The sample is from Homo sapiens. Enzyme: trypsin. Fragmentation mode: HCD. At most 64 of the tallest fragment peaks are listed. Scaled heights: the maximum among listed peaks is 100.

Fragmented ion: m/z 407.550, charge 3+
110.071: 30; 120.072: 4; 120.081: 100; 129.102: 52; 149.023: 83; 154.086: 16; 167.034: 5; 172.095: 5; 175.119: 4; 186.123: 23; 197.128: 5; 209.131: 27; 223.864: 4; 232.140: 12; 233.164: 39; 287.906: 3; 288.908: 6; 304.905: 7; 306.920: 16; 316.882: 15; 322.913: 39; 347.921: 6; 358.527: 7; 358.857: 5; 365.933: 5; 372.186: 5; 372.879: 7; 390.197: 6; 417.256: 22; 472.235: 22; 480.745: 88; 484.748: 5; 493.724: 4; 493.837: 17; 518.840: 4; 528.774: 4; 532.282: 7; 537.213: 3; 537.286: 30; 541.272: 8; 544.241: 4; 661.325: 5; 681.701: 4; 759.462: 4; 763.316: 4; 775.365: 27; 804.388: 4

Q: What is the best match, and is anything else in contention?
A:
  FLGKNEDGKGR: 99%

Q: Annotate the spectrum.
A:
* 120.08 = imm(F)
* 175.12 = y1
* 186.12 = internal GK
* 209.13 = y4^2+
* 232.14 = y2
* 233.16 = a2
* 358.53 = y10^3+
* 372.19 = internal KNE
* 417.26 = y4
* 472.24 = y9-17^2+
* 480.75 = y9^2+
* 528.77 = y10-17^2+
* 532.28 = y5
* 537.29 = y10^2+
* 661.33 = y6
* 775.37 = y7
* 804.39 = b7